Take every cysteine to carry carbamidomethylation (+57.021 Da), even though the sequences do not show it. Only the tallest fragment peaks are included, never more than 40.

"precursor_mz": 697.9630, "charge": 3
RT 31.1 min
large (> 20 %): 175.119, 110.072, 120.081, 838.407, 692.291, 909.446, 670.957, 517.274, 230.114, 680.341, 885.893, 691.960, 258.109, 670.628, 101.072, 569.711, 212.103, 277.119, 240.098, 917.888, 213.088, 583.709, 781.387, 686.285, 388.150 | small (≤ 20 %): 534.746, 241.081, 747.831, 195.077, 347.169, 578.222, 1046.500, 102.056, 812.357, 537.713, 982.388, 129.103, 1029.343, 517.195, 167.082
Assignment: QEFEVM[Oxidation]EDHAGTYGLGDR, carrying a sodium ion in place of a proton (+21.982 Da) at an undetermined site - 90%
From protein: Microtubule-associated protein tau (MAPT, P10636)
Location: 6-23
Organism: Homo sapiens
Neutral mass: 2090.867 Da
Explained peaks:
ion	m/z
a1	101.072
immonium E	102.056
immonium H	110.072
immonium F	120.081
y1	175.119
a2	230.114
b2-H2O	240.098
b2-NH3	241.081
b2	258.109
int(EF)	277.119
y3	347.169
b3-NH3	388.150
b4-NH3	517.195
y5	517.274
b9-NH3++	583.709
y6	680.341
precursor-H2O+++	691.960
precursor-NH3+++	692.291
y7	781.387
y8	838.407
y16-CH4SO++	885.893
y9	909.446
y16++	917.888
b8-NH3	1029.343
y10	1046.500

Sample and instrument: The sample analysed here came from Homo sapiens. Recorded for this sample: material: recombinant tau 0N4R protein; genotype: wild type tau; treatment: PKA then GSK-3beta phosphorylation. Proteins were proteolysed with trypsin. Tandem mass spectra were obtained on Q Exactive.